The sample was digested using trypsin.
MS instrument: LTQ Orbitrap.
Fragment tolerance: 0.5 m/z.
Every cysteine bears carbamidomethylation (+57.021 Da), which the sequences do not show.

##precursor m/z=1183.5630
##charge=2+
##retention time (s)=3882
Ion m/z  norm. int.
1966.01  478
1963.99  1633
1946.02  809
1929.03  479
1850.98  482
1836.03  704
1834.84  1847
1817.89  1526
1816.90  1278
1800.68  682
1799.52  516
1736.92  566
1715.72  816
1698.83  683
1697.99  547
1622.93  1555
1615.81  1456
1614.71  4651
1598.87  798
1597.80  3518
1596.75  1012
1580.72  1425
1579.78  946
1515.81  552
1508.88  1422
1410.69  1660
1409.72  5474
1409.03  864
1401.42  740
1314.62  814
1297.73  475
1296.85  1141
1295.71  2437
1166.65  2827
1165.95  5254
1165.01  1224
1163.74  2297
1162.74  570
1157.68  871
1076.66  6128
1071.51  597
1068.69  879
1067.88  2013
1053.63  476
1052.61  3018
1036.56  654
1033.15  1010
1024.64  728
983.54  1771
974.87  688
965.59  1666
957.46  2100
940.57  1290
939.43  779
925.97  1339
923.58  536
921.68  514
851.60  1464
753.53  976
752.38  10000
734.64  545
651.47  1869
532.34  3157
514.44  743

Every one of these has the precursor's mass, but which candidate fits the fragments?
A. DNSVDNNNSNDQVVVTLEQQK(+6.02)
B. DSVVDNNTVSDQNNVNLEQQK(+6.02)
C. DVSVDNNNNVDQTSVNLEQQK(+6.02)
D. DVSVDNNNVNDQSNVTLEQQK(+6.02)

D fits best. Count the b and y ions that match: 8 for A, 9 for B, 15 for C and 23 for D.

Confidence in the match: near certain, 99%
Annotated peaks:
651.47,y5
752.38,y6
753.53,y6 M+1
851.60,y7
925.97,y16^2
939.43,b9-18
940.57,b9-17
957.46,b9
965.59,y8
983.54,y17^2
1033.15,y18^2
1052.61,y9
1071.51,b10
1076.66,y19^2
1162.74,y10-18
1163.74,y10-17
1295.71,y11
1296.85,y11 M+1
1314.62,b12
1409.72,y12
1410.69,y12 M+1
1508.88,y13
1515.81,b14
1596.75,b15-18
1597.80,b15-17
1598.87,b15-17 M+1
1614.71,b15
1615.81,b15 M+1
1622.93,y14
1698.83,b16-17
1715.72,b16
1736.92,y15
1850.98,y16
1966.01,y17